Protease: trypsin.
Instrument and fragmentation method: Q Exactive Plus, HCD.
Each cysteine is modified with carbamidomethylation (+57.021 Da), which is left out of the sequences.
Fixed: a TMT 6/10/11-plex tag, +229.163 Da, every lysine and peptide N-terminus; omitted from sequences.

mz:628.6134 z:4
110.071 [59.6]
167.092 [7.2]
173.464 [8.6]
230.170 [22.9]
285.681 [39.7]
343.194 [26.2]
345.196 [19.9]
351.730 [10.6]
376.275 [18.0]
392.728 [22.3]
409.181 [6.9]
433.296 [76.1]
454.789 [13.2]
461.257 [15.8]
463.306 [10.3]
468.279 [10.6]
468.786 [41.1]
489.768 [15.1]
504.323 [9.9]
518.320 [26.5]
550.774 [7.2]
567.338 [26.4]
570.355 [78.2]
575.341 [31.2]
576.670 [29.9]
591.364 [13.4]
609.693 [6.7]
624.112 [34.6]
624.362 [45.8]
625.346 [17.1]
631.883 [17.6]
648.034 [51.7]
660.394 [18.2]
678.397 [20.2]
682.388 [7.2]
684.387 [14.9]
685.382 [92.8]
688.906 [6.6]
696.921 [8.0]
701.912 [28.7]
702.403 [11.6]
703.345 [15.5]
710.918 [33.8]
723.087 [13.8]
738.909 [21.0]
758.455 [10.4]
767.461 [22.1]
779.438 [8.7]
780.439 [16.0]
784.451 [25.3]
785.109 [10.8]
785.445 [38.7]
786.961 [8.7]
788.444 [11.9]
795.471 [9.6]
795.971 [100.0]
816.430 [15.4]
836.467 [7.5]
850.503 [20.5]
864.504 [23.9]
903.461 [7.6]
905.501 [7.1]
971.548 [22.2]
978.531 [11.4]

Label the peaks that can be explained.
y1 +K: 376.275
y2 +G: 433.296
y3 +H: 570.355
y3++: 285.681
y4 +D: 685.382
y4++: 343.194
y5 +V: 784.451
y5++: 392.728
y6++ +H: 461.257
y7 +G: 978.531
y7++: 489.768
y10++ +GTI: 625.346
y12++ +NI: 738.909
y13++ +V: 788.444
y15++ +PH: 905.501
y16+++ +K: 723.087
b1 +D: 345.196
b2++ +K: 351.730
b4++ +PH: 468.786
b5++ +V: 518.320
b6++ +N: 575.341
b7++ +I: 631.883
b8++ +G: 660.394
b9++ +T: 710.918
b10++ +I: 767.461
b11++ +G: 795.971
b12++ +H: 864.504
b12+++: 576.670
b13+++ +V: 609.693
b14++ +D: 971.548
b14+++: 648.034
y13-H2O++: 779.438
b9-H2O++: 701.912
b9-NH3++: 702.403
b10-H2O++: 758.455
b11-H2O++: 786.961
prec-H2O++++: 624.112
prec-NH3++++: 624.362
internal-GHVD: 409.181
H immonium: 110.071
intact tag: 230.170

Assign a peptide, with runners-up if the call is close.
1) DKPHVNIGTIGHVDHGK (prob. 99%)

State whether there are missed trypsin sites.
No missed sites.

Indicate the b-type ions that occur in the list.
b1, b2, b4, b5, b6, b7, b8, b9, b10, b11, b12, b13 and b14.

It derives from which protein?
Elongation factor Tu (CTHT_0065730, G0SGB5, Chaetomium thermophilum), residues 51 to 67.

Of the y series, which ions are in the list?
y1, y2, y3, y4, y5, y6, y7, y10, y12, y13, y15 and y16.